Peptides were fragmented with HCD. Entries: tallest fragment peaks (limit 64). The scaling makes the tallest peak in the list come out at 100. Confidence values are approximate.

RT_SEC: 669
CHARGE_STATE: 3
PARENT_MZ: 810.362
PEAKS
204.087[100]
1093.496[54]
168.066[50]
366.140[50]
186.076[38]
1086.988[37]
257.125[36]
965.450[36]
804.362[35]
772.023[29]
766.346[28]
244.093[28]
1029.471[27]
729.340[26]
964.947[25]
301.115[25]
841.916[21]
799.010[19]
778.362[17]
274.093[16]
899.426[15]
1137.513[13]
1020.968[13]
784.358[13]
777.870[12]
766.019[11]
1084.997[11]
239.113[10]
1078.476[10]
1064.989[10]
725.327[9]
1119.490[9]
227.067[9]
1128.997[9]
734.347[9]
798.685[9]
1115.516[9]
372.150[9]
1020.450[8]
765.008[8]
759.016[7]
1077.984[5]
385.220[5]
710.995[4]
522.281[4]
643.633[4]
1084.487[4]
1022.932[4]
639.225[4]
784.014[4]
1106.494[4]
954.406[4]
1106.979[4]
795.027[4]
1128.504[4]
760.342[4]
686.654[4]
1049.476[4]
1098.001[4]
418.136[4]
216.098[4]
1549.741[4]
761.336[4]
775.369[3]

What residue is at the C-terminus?
H, histidine.

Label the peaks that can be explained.
257.13 y2 +TH, 385.22 y3 +K, 522.28 y4 +H, 734.35 y12^2, 777.87 y13^2 +S, 841.92 y14^2 +K, 899.43 y15^2 +D, 964.95 y16^2 +M, 1029.47 y17^2 +E, 1064.99 y18^2 +A, 1093.50 y19^2 +G, 729.34 y19^3, 772.02 y20^3 +Q, 244.09 b2 +DQ, 301.12 b3 +G, 372.15 b4 +A, 954.41 b17^2, 1022.93 b18^2 +H, 1086.99 b19^2 +K, 1137.51 b20^2 +T, 239.11 y2-H2O, 1020.45 y17-H2O^2, 1020.97 y17-NH3^2, 1084.49 y19-H2O^2, 1085.00 y19-NH3^2, 227.07 b2-NH3, 1077.98 b19-H2O^2, 1078.48 b19-NH3^2, 1128.50 b20-H2O^2, 1129.00 b20-NH3^2, 216.10 a2, 804.36 precursor-H2O^3, 965.45 y16^2+i

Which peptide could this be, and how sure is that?
DQGAEMDKSSQETQRSEHKTH (99%)